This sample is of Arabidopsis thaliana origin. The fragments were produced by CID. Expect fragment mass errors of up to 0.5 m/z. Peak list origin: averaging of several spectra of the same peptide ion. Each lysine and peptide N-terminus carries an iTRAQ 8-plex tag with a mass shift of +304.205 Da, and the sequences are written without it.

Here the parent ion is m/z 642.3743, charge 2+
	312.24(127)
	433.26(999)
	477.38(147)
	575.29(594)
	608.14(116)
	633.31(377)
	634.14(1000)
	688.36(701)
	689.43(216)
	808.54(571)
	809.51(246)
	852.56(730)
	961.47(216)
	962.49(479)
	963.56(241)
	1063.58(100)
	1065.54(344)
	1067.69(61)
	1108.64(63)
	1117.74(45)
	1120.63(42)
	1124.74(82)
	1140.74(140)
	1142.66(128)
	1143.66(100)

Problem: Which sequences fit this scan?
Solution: QYIVFPGR, high, 98%

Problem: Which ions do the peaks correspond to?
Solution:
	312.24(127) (y3-NH3)
	433.26(999) (b1)
	477.38(147) (unknown)
	575.29(594) (y5)
	608.14(116) (unknown)
	633.31(377) (p-H2O(2+))
	634.14(1000) (unknown)
	688.36(701) (y6)
	689.43(216) (y6 isotope)
	808.54(571) (b4)
	809.51(246) (b4 isotope)
	852.56(730) (unknown)
	961.47(216) (unknown)
	962.49(479) (unknown)
	963.56(241) (unknown)
	1063.58(100) (unknown)
	1065.54(344) (unknown)
	1067.69(61) (unknown)
	1108.64(63) (unknown)
	1117.74(45) (unknown)
	1120.63(42) (unknown)
	1124.74(82) (unknown)
	1140.74(140) (unknown)
	1142.66(128) (unknown)
	1143.66(100) (unknown)

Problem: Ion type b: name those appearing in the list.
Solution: b1 and b4.

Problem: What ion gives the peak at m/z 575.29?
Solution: m/z 575.29, ion y5, the last 5 residues (VFPGR), charge 1+.

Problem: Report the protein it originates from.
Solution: Large ribosomal subunit protein bL21c (RPL21, P51412), residues 110 to 117.